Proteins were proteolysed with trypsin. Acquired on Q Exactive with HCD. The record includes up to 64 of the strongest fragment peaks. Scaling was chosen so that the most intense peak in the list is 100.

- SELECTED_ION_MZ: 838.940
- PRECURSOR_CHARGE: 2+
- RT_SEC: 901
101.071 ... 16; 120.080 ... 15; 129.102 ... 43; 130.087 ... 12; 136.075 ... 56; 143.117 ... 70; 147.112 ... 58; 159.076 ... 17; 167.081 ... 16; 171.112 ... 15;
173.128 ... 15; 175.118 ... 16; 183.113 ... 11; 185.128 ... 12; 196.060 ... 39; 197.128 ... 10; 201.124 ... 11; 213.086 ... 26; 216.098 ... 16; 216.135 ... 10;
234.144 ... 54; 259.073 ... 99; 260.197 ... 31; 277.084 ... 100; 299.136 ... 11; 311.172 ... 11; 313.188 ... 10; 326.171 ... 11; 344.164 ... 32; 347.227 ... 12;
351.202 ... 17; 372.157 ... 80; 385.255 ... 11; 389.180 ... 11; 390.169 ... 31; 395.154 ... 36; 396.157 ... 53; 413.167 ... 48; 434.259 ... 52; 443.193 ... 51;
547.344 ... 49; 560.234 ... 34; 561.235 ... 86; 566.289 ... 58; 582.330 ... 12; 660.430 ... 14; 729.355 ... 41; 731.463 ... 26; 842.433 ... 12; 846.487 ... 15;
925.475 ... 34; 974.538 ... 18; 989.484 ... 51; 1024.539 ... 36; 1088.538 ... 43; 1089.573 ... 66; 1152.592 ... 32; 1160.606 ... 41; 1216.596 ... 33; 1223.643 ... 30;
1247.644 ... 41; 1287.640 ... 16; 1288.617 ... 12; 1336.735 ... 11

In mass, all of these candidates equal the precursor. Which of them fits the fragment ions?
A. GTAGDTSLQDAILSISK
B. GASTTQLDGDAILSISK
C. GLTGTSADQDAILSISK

Option C, GLTGTSADQDAILSISK. Matches (b and y ions) = 10 for A, 9 for B and 13 for C.

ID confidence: almost certain, 99%
Interpreted peaks: {"y1 +K": 147.112, "y2 +S": 234.144, "y3 +I": 347.227, "y4 +S": 434.259, "y5 +L": 547.344, "y6 +I": 660.430, "y7 +A": 731.463, "y8 +D": 846.487, "y9 +Q": 974.538, "y10 +D": 1089.573, "y11 +A": 1160.606, "y12 +S": 1247.644, "b2 +GL": 171.112, "y1-H2O": 129.102, "y1-NH3": 130.087, "y2-H2O": 216.135, "b4-H2O": 311.172, "a2": 143.117, "imm Q": 101.071}